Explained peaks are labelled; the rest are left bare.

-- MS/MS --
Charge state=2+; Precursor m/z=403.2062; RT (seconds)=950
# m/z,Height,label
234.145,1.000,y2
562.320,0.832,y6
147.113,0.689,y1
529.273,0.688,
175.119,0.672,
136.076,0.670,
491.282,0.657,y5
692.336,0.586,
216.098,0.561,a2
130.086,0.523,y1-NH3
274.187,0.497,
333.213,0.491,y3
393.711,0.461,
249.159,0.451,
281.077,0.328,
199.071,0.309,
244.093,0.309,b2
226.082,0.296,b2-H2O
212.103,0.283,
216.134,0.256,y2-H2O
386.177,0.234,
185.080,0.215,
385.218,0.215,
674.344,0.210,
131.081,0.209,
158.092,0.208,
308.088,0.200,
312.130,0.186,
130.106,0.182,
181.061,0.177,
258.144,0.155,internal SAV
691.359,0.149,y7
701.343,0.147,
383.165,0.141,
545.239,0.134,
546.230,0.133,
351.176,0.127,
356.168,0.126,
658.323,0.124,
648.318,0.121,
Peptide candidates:
  NEASAVSK | 99%
Error: +0.1 ppm
Bonds covered: 6 of 7
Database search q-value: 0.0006
Protein: Transcriptional regulator ATRX (Atrx, Q61687)
Position in protein: 1711-1718
Neutral mass: 804.398 Da
Order not shown by the fragments: S4-A5

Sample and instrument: Sampled organism(s): Mus musculus. Sample details: strain: AML12; material: hepatocyte cell line cells; genotype: doxycycline-inducible Uhrf2-BioID; treatment: doxycycline + MG-132; dose: doxycycline 10 ug/ml, MG-132 5 uM; medium: DMEM, 10% FBS, 1% penicillin/streptomycin, 50 uM biotin; extract: streptavidin pull-down of biotinylated proteins. The proteins were cleaved with trypsin. These spectra were measured on Q Exactive HF.